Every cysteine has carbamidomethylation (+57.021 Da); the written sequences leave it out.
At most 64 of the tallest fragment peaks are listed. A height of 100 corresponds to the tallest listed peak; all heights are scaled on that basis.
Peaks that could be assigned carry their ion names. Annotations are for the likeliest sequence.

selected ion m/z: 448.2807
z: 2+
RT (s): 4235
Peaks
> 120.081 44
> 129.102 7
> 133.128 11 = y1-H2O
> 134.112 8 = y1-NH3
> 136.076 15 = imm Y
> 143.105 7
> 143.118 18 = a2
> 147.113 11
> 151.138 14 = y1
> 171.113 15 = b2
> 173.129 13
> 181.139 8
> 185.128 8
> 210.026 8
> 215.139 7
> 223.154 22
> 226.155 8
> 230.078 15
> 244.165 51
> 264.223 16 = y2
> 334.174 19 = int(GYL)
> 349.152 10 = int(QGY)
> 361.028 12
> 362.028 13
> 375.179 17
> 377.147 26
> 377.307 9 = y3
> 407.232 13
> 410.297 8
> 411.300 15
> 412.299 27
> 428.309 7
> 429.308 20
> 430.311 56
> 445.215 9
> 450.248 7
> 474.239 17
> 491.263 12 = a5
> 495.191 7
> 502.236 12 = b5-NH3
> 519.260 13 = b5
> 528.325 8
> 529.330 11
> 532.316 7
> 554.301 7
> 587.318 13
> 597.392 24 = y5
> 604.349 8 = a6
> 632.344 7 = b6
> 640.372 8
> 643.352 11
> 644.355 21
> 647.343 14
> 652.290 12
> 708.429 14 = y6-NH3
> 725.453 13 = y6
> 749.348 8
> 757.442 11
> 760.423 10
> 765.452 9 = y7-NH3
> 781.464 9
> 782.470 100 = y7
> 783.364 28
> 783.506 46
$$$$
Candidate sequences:
- IGQGYLIK[Label:2H(4)]: 0.99
Molecular formula: C42H66[2H]4N10O11
Calculated monoisotopic mass: 894.5477 Da
Error: -0.9 ppm
Protein's organism: Homo sapiens
Observed mass: 894.547 Da
Residues whose order the peaks leave open: G4-Y5

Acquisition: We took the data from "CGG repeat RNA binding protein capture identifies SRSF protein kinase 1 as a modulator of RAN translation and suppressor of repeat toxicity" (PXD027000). In terms of species, the sample is from Homo sapiens. The sample: strain: HEK293T; material: cells; extract: FLAG pull-down of PP7-tagged RNA. The proteins were cleaved with trypsin. Data were collected with HCD fragmentation on Orbitrap Fusion.